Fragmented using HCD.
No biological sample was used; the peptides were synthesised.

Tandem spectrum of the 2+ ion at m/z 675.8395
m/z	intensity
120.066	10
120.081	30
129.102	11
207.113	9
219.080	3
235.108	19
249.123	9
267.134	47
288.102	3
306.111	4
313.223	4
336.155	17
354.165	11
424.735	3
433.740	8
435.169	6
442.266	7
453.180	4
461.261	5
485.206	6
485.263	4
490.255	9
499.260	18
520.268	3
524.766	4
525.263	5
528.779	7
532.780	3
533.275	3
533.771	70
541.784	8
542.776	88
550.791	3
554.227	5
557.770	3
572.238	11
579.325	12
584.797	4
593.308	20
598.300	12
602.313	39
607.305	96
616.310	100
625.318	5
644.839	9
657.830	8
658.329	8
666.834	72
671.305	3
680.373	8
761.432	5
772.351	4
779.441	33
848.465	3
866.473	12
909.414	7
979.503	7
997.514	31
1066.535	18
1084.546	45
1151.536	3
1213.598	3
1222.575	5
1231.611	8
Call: KALEHTVSMSFT
Estimated confidence: 99%
Mods: none | Calculated mass: 1349.6649 Da | Mass error: -0.4 ppm | Precursor neutral mass: 1349.664 Da
Assignments: b11^2 = 616.310, b11-H2O^2 = 607.305, b10^2 = 542.776, precursor-H2O^2 = 666.834, b10-H2O^2 = 533.771, y2 = 267.134, b10 = 1084.546, b7 = 779.441, b9 = 997.514, imm F = 120.081, int. SF = 235.108, b10-H2O = 1066.535, b9^2 = 499.260, y3-H2O = 336.155, b5 = 579.325, b8 = 866.473, y5 = 572.238, y3 = 354.165, y1 = 120.066, int. SF-CO = 207.113, y2-H2O = 249.123, b9-H2O^2 = 490.255, b8^2 = 433.740, b6 = 680.373, b11 = 1231.611, b4 = 442.266, b9-H2O = 979.503, y8 = 909.414, y4 = 485.206, y5-H2O = 554.227, y11 = 1222.575, b7-H2O = 761.432, b3 = 313.223, int. SMSF = 453.180, int. SMS = 306.111, y7 = 772.351, b8-H2O = 848.465, b8-H2O^2 = 424.735, int. SMS-H2O = 288.102, y10 = 1151.536, b11-H2O = 1213.598, y6 = 671.305, int. SM = 219.080